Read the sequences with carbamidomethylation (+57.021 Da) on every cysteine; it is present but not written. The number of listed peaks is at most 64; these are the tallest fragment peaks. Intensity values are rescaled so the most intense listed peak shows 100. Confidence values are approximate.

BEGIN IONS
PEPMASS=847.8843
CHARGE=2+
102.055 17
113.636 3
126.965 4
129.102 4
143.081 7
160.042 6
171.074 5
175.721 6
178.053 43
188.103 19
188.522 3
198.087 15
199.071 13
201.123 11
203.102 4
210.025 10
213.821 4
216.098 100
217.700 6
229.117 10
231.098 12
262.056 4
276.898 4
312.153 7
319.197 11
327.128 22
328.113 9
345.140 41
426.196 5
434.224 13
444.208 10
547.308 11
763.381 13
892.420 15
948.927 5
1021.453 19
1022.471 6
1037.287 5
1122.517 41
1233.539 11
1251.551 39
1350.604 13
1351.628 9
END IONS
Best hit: NTEVETEETDIDTAK
Chance of being right: 0.99
Competing matches: nothing close
Modifications: none
Calculated mass: 1693.7530 Da
Precursor error: +0.6 ppm
Share of listed intensity explained: 78%
Bonds covered: 10 of 14
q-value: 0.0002
Order not shown by the fragments: N1-T2, T9-D10, T13-K15
Fragment ions: 102.055 is imm(E), 129.102 is y1-H2O, 188.103 is a2, 198.087 is b2-H2O, 199.071 is b2-NH3, 201.123 is y2-NH3, 203.102 is int. TE-CO, 216.098 is b2, 229.117 is int. EV, 231.098 is int. TE, 319.197 is y3, 327.128 is b3-H2O, 328.113 is b3-NH3, 345.140 is b3, 426.196 is b4-H2O, 434.224 is y4, 444.208 is b4, 547.308 is y5, 763.381 is y7, 892.420 is y8, 1021.453 is y9, 1122.517 is y10, 1233.539 is y11-H2O, 1251.551 is y11, 1350.604 is y12

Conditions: The protease used was trypsin. Analysis was carried out on Orbitrap Fusion. Note that fragments of known charge are reported as if singly charged.